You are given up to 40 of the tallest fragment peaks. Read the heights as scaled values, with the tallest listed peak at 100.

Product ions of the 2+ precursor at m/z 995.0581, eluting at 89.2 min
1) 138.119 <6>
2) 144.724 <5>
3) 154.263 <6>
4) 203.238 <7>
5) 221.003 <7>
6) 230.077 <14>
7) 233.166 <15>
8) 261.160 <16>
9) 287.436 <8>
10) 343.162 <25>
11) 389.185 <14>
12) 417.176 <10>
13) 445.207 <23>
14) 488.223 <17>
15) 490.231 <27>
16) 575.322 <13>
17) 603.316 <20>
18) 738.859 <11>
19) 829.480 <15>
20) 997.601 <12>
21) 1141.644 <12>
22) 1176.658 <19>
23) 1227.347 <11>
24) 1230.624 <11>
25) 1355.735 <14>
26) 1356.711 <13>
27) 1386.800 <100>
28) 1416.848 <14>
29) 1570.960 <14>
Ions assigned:
829.480: y8
1176.658: y11
1386.800: y13
261.160: b2
490.231: b4
603.316: b5
233.166: a2
575.322: a5
230.077: internal-DN
343.162: internal-IDN
Top candidate: FIDNLPIFSLLANVADVK
Est. probability: 90%
Other contenders: none
Calculated monoisotopic mass: 1988.0983 Da
Matched intensity: 55%
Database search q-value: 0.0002
Protein's organism: Pseudoramibacter alactolyticus

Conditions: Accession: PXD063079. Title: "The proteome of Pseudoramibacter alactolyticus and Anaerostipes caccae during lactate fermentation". Organisms in this study: Anaerostipes caccae and Pseudoramibacter alactolyticus. For digestion, trypsin was used. Instrument: Q Exactive, HCD.